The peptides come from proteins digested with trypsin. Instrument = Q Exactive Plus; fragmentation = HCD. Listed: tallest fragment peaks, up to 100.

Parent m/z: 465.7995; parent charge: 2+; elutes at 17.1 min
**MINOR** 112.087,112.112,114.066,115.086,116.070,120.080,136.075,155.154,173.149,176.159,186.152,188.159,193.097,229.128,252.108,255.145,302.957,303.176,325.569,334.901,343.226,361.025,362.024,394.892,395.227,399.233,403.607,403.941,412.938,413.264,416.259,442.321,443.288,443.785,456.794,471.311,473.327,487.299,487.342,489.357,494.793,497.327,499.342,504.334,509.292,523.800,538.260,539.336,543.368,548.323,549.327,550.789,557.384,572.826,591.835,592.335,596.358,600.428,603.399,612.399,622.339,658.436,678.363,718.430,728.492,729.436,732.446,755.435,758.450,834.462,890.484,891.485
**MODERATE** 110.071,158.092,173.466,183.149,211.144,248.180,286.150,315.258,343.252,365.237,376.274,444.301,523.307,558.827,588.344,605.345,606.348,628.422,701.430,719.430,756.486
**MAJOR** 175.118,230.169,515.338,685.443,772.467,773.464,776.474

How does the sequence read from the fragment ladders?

Precursor: m/z 465.7995; charge: 2+; neutral mass: 929.584 Da.

y series | from C-terminus | start H2O + H+ (19.018):
y1 175.118: +156.100 = R
y? 303.176: +128.058 = tentatively Q, or A + G, order unknown
y? 416.259: +113.083 = L/I
y? 487.299: +71.040 = A
y? 588.344: +101.045 = T
Intact peptide (MH+) less the final y ion: 342.25 = L/I with the terminal +229.16

For the b series, read from the N-terminus and start from a proton (1.007):
b1 343.252: +342.245 = L/I with the terminal +229.16
b2 444.301: +101.049 = T
b3 515.338: +71.037 = A
b4 628.422: +113.084 = L/I
b5 685.443: +57.021 = G
b6 756.486: +71.043 = A
How far from the last b ion to MH+ minus water? 156.10 = R

[+229.1629]-LTALGAR is the matched peptide, and its calculated mass is 929.586 Da. The masses do not tell L from I, so that choice is not read from the ladders.

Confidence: 99%
Fragment annotation: tag ion (230.169); b5 (685.443); y1 (175.118); b3 (515.338); y6 (588.344); b4 (628.422); y1-NH3 (158.092); b1 (343.252); b6 (756.486); y3-NH3 (286.150); b2 (444.301); a1 (315.258); y5 (487.299); immonium R-NH3 (112.087); y4-NH3 (399.233); y2-NH3 (229.128); prec-H2O^2 (456.794); a4 (600.428); y4 (416.259); b3-H2O (497.327); a3 (487.342); y3 (303.176)